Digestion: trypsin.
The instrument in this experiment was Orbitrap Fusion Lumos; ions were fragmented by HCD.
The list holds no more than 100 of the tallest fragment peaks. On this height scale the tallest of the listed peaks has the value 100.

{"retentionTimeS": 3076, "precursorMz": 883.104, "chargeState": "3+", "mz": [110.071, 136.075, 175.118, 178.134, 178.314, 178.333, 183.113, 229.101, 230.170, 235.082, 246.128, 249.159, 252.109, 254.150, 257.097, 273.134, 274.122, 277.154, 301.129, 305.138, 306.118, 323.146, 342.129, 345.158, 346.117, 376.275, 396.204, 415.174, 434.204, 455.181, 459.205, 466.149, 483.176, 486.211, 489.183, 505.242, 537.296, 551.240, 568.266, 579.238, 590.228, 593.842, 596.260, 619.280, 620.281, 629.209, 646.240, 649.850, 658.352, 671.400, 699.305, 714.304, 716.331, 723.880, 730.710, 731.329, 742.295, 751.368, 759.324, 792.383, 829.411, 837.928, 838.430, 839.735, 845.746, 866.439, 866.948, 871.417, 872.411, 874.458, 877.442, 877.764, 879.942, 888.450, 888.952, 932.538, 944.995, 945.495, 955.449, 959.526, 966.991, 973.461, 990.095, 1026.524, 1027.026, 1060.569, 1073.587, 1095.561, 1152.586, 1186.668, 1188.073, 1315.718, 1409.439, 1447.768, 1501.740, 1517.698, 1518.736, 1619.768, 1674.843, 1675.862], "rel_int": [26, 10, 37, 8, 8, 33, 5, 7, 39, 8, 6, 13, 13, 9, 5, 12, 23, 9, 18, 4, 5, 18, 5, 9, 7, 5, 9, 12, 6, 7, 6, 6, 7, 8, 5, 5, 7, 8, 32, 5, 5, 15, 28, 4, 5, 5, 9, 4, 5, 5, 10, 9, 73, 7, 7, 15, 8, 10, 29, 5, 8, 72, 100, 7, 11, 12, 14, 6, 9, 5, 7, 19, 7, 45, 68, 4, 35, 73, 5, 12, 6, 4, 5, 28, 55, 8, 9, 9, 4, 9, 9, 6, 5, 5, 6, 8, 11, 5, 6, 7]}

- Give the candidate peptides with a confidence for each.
  IC(cam)ANHYITPMMELK(tmt)PNAGSDR, near certain

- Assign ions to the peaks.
  m/z 110.07: imm. H
m/z 136.08: imm. Y
m/z 175.12: y1
m/z 229.10: int(PM)
m/z 230.17: tag ion
m/z 246.13: a2
m/z 249.16: int(YI-CO)
m/z 252.11: int(NH)
m/z 273.13: int(HY-CO)
m/z 274.12: b2
m/z 277.15: int(YI)
m/z 301.13: int(HY)
m/z 323.15: int(ANH)
m/z 345.16: b3
m/z 346.12: int(C(cam)AN)
m/z 415.17: int(NHY)
m/z 434.20: y4
m/z 459.21: b4
m/z 483.18: int(C(cam)ANH)
m/z 486.21: int(ANHY)
m/z 489.18: int(PMME)
m/z 505.24: y5
m/z 537.30: y8(2+)
m/z 568.27: a5
m/z 579.24: b5-NH3
m/z 593.84: y9(2+)
m/z 596.26: b5
m/z 619.28: y6
m/z 649.85: y10-NH3(2+)
m/z 658.35: y10(2+)
m/z 699.31: y7-NH3
m/z 716.33: y7
m/z 723.88: y11(2+)
m/z 731.33: b12(2+)
m/z 742.30: b6-NH3
m/z 759.32: b6
m/z 829.41: y13-NH3(2+)
m/z 837.93: y13(2+)
m/z 838.43: y13(2+)+i
m/z 872.41: b7
m/z 877.44: p-NH3(3+)
m/z 879.94: y14-NH3(2+)
m/z 888.45: y14(2+)
m/z 888.95: y14(2+)+i
m/z 945.00: y15(2+)
m/z 945.50: y15(2+)+i
m/z 955.45: b8-H2O
m/z 959.53: int(PMMELK(tmt))
m/z 973.46: b8
m/z 1026.52: y16(2+)
m/z 1027.03: y16(2+)+i
m/z 1073.59: y8
m/z 1186.67: y9
m/z 1315.72: y10
m/z 1674.84: y13